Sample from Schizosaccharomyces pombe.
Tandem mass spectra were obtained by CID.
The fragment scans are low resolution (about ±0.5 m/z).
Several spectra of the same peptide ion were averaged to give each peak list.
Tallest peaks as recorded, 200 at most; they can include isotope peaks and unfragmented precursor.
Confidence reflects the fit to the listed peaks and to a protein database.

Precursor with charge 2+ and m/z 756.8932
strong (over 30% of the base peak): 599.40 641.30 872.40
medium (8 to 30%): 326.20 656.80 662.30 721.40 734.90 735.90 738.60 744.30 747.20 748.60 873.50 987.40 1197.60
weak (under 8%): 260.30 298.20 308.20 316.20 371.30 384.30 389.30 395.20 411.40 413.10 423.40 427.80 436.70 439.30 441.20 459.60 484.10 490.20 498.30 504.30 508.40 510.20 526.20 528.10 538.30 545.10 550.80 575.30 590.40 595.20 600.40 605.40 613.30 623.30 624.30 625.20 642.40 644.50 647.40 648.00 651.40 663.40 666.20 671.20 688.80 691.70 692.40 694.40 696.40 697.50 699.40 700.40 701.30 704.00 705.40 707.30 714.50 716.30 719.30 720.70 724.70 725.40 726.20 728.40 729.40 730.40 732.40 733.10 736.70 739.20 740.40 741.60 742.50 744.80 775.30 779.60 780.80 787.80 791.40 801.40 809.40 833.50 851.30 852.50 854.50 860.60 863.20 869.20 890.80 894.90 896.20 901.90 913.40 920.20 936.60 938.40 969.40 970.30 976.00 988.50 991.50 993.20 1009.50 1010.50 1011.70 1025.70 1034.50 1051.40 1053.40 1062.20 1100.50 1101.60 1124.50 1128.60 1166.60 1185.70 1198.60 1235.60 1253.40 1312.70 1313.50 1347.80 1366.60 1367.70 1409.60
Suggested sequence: LSDPLDPLSADELK (prob. 0.99)
Chemical formula: C66H109N15O25 | Matched intensity: 58% | Cleavages seen: 11 of 13 | Protein: Copper amine oxidase 1 (cao1, Q9P7F2) | Protein's organism: Schizosaccharomyces pombe | Order taken from the database: L1-S2, P7-L8
Annotation:
* 298.20 = b3-H2O
* 316.20 = b3
* 413.10 = b4
* 504.30 = y4
* 526.20 = b5
* 575.30 = y5
* 599.40 = y11(2+)
* 623.30 = b6-H2O
* 624.30 = b6-H2O M+1
* 641.30 = b6
* 642.40 = b6 M+1
* 656.80 = y12(2+)
* 662.30 = y6
* 663.40 = y6 M+1
* 748.60 = precursor-NH3(2+)
* 851.30 = b8
* 854.50 = y8-H2O
* 872.40 = y8
* 873.50 = y8 M+1
* 938.40 = b9
* 987.40 = y9
* 988.50 = y9 M+1
* 1009.50 = b10
* 1010.50 = b10 M+1
* 1100.50 = y10
* 1101.60 = y10 M+1
* 1124.50 = b11
* 1197.60 = y11
* 1198.60 = y11 M+1
* 1253.40 = b12
* 1312.70 = y12
* 1313.50 = y12 M+1
* 1366.60 = b13
* 1367.70 = b13 M+1